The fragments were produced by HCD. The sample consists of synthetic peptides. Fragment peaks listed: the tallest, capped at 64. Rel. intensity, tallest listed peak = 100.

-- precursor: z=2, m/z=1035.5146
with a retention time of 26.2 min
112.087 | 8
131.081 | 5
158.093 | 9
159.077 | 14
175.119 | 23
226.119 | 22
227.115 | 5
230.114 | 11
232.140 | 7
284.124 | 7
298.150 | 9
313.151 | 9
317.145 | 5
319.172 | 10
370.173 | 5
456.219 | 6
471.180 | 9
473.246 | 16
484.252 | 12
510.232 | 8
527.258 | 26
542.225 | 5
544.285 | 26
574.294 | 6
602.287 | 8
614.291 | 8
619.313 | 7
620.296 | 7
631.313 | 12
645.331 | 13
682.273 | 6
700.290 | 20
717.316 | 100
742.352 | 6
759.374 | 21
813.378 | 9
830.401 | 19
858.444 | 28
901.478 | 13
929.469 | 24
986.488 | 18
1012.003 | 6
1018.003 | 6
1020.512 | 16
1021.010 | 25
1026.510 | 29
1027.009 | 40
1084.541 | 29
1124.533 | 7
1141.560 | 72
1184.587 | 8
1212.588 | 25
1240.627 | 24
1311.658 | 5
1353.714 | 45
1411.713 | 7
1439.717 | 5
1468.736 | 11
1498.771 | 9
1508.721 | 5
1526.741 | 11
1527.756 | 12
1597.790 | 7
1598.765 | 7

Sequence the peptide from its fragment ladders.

The precursor's neutral mass is 2069.015 Da, given m/z 1035.5146 and charge 2+.

The y series is read from the C-terminus and starts from water plus a proton (19.018):
y1 175.119: +156.101 = R
y2 232.140: +57.021 = G
y3 319.172: +87.032 = S
y5 544.285: +225.113 = a gap that may be P + Q (this step gives no order)
y6 631.313: +87.028 = S
y 759.374: +128.061 = a gap that may be Q, or A + G (this step gives no order)
y 858.444: +99.070 = V
y 1084.541: +226.097 = a gap that may be E + P (this step gives no order)
y 1141.560: +57.019 = G
y 1240.627: +99.067 = V
y 1353.714: +113.087 = L/I
y 1468.736: +115.022 = D
y 1597.790: +129.054 = E
What is left from the last y ion to MH+: 472.23 = an unresolved gap

b series, read from the N-terminus, beginning at a proton (1.007):
b2 159.077: +158.070 = a gap that may be A + S, or G + T (this step gives no order)
b3 230.114: +71.037 = A
b4 317.145: +87.031 = S
b5 473.246: +156.101 = R
b6 602.287: +129.041 = E
b7 717.316: +115.029 = D
b8 830.401: +113.085 = L/I
b9 929.469: +99.068 = V
b10 986.488: +57.019 = G
b12 1212.588: +226.100 = a gap that may be E + P (this step gives no order)
b13 1311.658: +99.070 = V
b 1439.717: +128.059 = a gap that may be Q, or A + G (this step gives no order)
b 1526.741: +87.024 = S

Putting the steps together: <158.070>ASREDLVG<226.100>V<128.059>S<225.113>SGR. This is not a full sequence. Each L may be isoleucine.

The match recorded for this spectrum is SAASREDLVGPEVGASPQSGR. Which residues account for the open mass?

SA accounts for the 158.070 gap (calc. 158.069).
PE accounts for the 226.100 gap (calc. 226.095).
GA accounts for the 128.059 gap (calc. 128.059).
PQ accounts for the 225.113 gap (calc. 225.111).
Calculated mass 2069.014 Da; observed 2069.015 Da.

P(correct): 99%
Annotation: 175.119 = y1 +R, 232.140 = y2 +G, 319.172 = y3 +S, 544.285 = y5 +PQ, 631.313 = y6 +S, 759.374 = y8 +GA, 858.444 = y9 +V, 1084.541 = y11 +PE, 1141.560 = y12 +G, 1240.627 = y13 +V, 1353.714 = y14 +L, 1468.736 = y15 +D, 1597.790 = y16 +E, 159.077 = b2 +SA, 230.114 = b3 +A, 317.145 = b4 +S, 473.246 = b5 +R, 602.287 = b6 +E, 717.316 = b7 +D, 830.401 = b8 +L, 929.469 = b9 +V, 986.488 = b10 +G, 1212.588 = b12 +PE, 1311.658 = b13 +V, 1439.717 = b15 +GA, 1526.741 = b16 +S, 158.093 = y1-NH3, 527.258 = y5-NH3, 614.291 = y6-NH3, 742.352 = y8-NH3, 1124.533 = y12-NH3, 456.219 = b5-NH3, 700.290 = b7-NH3, 813.378 = b8-NH3, 1508.721 = b16-H2O, 131.081 = a2, 574.294 = a6, 901.478 = a9, 1184.587 = a12, 1411.713 = a15, 1026.510 = prec-H2O++, 1027.009 = prec-NH3++, 226.119 = int. PQ, 284.124 = int. GPE, 313.151 = int. SPQ, 370.173 = int. PQSG, 112.087 = imm. R-NH3, 1527.756 = b16 isotope